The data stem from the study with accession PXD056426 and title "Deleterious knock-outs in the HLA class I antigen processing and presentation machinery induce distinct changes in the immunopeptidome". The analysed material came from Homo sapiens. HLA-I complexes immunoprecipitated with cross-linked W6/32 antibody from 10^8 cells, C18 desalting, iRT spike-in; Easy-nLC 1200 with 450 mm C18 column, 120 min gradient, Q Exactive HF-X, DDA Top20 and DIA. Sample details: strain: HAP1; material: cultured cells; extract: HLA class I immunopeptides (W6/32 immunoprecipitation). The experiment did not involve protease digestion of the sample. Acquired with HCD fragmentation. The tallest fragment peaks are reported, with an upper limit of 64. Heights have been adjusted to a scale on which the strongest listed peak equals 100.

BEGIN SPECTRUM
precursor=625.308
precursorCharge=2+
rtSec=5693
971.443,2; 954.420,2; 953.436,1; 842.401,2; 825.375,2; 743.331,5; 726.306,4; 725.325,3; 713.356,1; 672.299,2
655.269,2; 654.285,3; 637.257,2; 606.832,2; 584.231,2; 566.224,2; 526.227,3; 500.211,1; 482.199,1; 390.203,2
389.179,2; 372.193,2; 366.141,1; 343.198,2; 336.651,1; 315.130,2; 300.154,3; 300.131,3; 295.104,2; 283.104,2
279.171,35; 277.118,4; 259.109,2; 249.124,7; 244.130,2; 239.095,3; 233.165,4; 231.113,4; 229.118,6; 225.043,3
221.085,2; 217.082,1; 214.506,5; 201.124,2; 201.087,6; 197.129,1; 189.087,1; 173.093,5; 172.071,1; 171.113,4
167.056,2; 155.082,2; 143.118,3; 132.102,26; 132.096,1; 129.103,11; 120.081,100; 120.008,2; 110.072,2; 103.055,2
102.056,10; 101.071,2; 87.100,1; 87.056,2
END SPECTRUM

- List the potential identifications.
    AENGQTAAVEFL, very strong, 99%

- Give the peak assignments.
  Imm-N 87.056 | Imm-Q 101.071 | Imm-E 102.056 | Imm-F 120.081 | y1 132.102 | int(AV-CO) 143.118 | int(AV) 171.113 | int(NG) 172.071 | a2 173.093 | b2 201.087 | int(VE-CO) 201.124 | int(VE) 229.118 | int(TAA) 244.130 | int(EF-CO) 249.124 | int(EF-H2O) 259.109 | int(EF) 277.118 | y2 279.171 | int(NGQ) 300.131 | int(AVE) 300.154 | b3 315.130 | int(TAAV) 343.198 | y3-H2O 390.203 | b5-H2O 482.199 | b5 500.211 | b6-NH3 584.231 | b7-H2O 654.285 | b7-NH3 655.269 | b7 672.299 | b8-H2O 725.325 | b8-NH3 726.306 | b8 743.331 | b9-NH3 825.375 | b9 842.401 | b10-H2O 953.436 | b10-NH3 954.420 | b10 971.443